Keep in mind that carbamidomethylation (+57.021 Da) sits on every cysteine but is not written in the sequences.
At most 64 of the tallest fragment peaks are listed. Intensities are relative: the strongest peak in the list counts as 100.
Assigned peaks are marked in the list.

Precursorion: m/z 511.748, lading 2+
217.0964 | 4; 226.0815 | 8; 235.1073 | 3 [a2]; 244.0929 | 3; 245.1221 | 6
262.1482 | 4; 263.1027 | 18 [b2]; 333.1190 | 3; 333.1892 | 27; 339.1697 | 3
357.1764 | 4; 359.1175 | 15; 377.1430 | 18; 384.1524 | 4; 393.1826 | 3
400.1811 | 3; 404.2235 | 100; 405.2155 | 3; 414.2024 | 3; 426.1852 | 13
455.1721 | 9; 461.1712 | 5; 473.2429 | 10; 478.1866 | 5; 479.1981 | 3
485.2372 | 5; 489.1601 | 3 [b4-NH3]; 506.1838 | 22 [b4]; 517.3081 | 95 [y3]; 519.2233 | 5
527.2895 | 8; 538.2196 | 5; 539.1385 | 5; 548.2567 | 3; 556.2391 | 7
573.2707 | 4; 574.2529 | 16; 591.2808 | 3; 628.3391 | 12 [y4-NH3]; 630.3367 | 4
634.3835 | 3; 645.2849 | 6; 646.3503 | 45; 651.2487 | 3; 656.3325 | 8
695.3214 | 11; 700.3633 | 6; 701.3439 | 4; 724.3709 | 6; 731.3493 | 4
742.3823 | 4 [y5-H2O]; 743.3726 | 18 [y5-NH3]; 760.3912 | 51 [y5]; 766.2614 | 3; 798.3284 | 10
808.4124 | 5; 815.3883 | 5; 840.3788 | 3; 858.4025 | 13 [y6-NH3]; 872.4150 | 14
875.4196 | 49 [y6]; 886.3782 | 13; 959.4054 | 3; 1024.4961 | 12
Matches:
1. FDDQWRR 55%
Observed mass: 1021.481 Da

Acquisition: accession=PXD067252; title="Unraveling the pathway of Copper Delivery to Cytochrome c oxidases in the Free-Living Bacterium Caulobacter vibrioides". Sample organism: Caulobacter vibrioides NA1000. The protease used was trypsin. Note that the instrument was timsTOF Pro.